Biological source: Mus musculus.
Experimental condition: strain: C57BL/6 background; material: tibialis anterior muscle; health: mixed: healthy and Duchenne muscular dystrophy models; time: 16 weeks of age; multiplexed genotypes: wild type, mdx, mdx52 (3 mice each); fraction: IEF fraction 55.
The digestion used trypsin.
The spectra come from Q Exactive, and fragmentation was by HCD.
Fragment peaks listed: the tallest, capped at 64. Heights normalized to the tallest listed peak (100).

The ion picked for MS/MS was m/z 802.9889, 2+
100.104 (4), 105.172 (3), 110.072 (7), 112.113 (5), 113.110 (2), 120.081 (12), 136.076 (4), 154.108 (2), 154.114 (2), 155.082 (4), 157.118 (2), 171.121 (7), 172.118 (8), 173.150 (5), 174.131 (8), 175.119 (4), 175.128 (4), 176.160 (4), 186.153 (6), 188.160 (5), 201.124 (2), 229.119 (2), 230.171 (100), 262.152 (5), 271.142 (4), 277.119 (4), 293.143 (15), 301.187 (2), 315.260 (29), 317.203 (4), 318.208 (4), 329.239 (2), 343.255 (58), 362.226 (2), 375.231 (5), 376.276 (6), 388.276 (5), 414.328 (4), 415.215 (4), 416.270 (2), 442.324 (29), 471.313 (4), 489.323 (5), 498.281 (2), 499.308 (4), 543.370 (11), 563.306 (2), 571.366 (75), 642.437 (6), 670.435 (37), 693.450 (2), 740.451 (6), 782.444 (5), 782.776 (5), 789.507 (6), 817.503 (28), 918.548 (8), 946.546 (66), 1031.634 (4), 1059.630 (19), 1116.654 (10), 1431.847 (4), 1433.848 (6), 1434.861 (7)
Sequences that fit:
* [+229.1629]-IVEVFEIGP[+15.9949]K[+229.1629] (90%)
Elemental formula: C70[13C]8H127N13[15N]2O20
Share of listed intensity explained: 74%
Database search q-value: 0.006
Order taken from the database: none
Peak identities:
| m/z | ion |
|---|---|
| 120.08 | immonium F |
| 201.12 | VE-CO internal |
| 229.12 | VE internal |
| 230.17 | whole tag |
| 277.12 | FE internal |
| 315.26 | a1 |
| 343.26 | b1 |
| 376.28 | y1 |
| 414.33 | a2 |
| 442.32 | b2 |
| 471.31 | y2-H2O |
| 489.32 | y2 |
| 543.37 | a3 |
| 571.37 | b3 |
| 642.44 | a4 |
| 670.44 | b4 |
| 789.51 | a5 |
| 817.50 | b5 |
| 918.55 | a6 |
| 946.55 | b6 |
| 1031.63 | a7 |
| 1059.63 | b7 |
| 1116.65 | b8 |